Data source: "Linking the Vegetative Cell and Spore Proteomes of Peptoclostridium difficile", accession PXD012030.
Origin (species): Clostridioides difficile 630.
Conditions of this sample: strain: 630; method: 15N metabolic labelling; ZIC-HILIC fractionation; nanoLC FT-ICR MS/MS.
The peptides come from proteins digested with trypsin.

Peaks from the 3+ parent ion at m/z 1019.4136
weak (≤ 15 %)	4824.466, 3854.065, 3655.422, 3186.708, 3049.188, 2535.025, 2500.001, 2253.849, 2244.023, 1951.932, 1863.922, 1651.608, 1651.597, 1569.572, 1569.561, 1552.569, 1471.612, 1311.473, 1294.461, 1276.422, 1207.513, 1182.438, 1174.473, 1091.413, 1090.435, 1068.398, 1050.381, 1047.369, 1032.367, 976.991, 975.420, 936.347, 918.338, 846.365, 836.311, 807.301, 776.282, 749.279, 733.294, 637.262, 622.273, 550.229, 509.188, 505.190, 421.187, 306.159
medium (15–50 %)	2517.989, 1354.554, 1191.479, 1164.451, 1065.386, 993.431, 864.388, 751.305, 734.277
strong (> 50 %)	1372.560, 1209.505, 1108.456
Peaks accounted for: 306.16 y(2) +MR; 421.19 y(3) +D; 550.23 y(4) +E; 637.26 y(5) +S; 751.31 y(6) +N; 864.39 y(7) +I; 993.43 y(8) +E; 1108.46 y(9) +D; 1209.51 y(10) +T; 1372.56 y(11) +Y; 505.19 b(4); 749.28 b(6) +PM(+15.99); 836.31 b(7) +S; 733.29 y(6)-H2O; 734.28 y(6)-NH3; 975.42 y(8)-H2O; 1354.55 y(11)-H2O; 509.19 internal-YTDE
Assignment: MMNQPM(+15.99)STM(+15.99)NEEEVYTDEINSEDMR
Est. probability: 0.95
Chemical formula: C120H190N32O51S5
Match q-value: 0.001
Protein match: Exosporium cysteine rich protein (CdeC, Q18AS2)
Species: Clostridioides difficile
Measured neutral mass: 3055.219 Da
Residues whose order the peaks leave open: M1-Q4, P5-M6, T8-V14, M24-R25